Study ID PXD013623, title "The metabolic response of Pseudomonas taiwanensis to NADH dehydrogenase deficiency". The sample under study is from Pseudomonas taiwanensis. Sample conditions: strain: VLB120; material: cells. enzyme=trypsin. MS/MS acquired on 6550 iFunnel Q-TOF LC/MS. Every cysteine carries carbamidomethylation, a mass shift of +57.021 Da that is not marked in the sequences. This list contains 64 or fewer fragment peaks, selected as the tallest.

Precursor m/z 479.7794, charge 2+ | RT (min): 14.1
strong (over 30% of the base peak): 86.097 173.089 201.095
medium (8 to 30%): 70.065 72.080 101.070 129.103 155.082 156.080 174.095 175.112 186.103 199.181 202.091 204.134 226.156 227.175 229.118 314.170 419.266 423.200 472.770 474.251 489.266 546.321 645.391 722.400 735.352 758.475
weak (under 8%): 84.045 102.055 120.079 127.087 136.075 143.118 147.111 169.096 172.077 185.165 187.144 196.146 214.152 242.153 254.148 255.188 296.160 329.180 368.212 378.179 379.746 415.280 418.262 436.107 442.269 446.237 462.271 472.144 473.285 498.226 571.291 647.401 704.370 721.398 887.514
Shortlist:
#1 AELVQTIGK (prob. 99%)
Mods: none
Formula: C42H75N11O14
Monoisotopic mass: 957.5495 Da
Error: -5.5 ppm
Matched intensity: 40%
Cleavages seen: 7 of 8
Protein match: Ribosome assembly RNA-binding protein YhbY (yhbY, A0ABR6V371)
Protein positions: 72-80
Residues the ladder does not order: T6-I7
What each peak is: 72.080 is imm V; 84.045 is imm E-H2O; 86.097 is imm L/I; 101.070 is imm Q; 102.055 is imm E; 129.103 is y1-H2O+; 147.111 is y1+; 173.089 is a2+; 204.134 is y2+; 296.160 is b3-H2O+; 314.170 is b3+; 329.180 is int(VQT); 418.262 is y4+; 546.321 is y5+; 645.391 is y6+; 758.475 is y7+; 887.514 is y8+